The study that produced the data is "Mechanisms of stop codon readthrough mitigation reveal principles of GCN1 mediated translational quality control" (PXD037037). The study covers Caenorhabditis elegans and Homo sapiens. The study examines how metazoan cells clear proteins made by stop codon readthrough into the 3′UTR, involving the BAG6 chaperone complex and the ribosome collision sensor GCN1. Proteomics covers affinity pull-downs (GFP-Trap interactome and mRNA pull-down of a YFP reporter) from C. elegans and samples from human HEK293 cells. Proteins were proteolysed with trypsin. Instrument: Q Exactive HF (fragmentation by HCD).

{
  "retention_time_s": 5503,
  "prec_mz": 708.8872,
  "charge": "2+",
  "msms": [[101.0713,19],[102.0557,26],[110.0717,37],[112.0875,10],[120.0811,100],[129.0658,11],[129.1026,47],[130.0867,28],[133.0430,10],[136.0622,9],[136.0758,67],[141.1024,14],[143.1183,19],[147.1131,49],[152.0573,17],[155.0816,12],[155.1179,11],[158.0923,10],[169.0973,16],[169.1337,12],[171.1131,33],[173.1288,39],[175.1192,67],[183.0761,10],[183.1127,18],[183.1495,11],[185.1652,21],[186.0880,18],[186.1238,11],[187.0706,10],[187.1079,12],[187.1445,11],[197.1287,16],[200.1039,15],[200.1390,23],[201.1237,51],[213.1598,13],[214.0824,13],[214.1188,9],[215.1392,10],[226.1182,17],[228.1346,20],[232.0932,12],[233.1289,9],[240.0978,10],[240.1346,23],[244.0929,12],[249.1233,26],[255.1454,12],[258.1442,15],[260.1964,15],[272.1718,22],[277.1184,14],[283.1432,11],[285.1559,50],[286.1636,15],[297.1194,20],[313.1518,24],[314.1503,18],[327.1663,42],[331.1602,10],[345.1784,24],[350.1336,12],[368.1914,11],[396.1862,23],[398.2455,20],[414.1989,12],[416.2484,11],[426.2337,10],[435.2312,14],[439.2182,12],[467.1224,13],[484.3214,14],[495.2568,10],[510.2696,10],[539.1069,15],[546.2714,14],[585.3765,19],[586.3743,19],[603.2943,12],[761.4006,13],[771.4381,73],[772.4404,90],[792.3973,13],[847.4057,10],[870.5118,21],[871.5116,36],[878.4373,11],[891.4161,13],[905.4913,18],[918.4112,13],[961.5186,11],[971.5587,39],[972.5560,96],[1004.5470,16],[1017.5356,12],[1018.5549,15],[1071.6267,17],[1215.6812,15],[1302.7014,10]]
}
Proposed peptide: not identified